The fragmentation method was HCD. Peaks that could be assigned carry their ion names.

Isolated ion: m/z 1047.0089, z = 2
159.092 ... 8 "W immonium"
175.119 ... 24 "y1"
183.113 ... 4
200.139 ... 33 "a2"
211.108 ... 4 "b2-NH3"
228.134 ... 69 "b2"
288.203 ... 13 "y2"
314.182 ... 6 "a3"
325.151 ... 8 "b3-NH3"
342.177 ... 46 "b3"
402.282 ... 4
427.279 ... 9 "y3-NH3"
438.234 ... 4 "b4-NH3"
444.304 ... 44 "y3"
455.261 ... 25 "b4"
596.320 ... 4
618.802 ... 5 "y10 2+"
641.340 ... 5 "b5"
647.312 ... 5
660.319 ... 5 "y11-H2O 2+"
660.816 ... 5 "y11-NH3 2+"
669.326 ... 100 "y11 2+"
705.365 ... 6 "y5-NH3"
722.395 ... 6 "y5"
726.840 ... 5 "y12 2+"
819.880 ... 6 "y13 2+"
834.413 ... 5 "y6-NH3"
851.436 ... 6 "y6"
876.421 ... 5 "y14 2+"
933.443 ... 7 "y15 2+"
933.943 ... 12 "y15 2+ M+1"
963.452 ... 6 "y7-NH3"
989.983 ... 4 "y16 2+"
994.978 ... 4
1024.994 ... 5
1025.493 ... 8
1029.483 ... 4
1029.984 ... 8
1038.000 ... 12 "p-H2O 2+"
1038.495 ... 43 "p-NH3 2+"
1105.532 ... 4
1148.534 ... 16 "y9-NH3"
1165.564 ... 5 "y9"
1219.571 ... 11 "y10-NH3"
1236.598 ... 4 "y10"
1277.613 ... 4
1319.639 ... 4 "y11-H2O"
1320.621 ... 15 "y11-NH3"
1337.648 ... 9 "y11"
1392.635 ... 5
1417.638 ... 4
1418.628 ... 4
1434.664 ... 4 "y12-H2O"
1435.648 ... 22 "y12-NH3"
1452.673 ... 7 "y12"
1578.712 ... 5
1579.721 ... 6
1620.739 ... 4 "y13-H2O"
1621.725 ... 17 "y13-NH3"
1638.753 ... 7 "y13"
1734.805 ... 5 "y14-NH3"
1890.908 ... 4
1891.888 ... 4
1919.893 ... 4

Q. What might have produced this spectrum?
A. NLNLWDTAGQEEYDRLR
Posterior probability: 99%

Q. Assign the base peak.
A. Ion y11 2+ is the peak at m/z 669.326: the last 11 residues (TAGQEEYDRLR), charge 2+.